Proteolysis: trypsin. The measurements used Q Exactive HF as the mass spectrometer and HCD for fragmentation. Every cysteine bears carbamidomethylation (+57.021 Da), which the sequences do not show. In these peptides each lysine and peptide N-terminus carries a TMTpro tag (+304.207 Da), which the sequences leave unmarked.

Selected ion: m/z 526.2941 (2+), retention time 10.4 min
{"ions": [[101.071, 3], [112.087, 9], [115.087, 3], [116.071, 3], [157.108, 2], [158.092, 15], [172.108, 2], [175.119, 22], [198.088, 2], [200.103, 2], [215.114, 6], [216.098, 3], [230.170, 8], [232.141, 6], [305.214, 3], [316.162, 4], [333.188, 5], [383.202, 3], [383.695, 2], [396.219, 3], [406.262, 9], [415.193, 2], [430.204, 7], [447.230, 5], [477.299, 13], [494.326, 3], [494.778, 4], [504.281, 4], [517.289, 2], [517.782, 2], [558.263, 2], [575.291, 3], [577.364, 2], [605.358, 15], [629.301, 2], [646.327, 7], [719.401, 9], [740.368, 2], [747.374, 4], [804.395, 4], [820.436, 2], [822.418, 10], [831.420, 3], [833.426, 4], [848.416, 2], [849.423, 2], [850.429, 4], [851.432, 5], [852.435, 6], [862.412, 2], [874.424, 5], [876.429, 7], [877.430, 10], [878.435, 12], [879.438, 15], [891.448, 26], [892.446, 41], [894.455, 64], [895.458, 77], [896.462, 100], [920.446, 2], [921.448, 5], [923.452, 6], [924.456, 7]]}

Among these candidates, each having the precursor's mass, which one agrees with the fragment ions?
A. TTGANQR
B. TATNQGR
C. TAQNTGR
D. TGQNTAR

Answer C: TAQNTGR. Matching the b and y ions to the spectrum gives 3 for A, 7 for B, 10 for C and 3 for D.

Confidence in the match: 99%
Fragment matches:
  175.119 y1
  232.141 y2
  333.188 y3
  447.230 y4
  575.291 y5
  646.327 y6
  406.262 b1
  477.299 b2
  605.358 b3
  719.401 b4
  157.108 y1-H2O
  158.092 y1-NH3
  215.114 y2-NH3
  316.162 y3-NH3
  430.204 y4-NH3
  558.263 y5-NH3
  629.301 y6-NH3
  577.364 a3
  517.289 precursor-H2O^2+
  517.782 precursor-NH3^2+
  415.193 AQNT internal
  101.071 imm(Q)
  112.087 imm(R-NH3)
  305.214 whole tag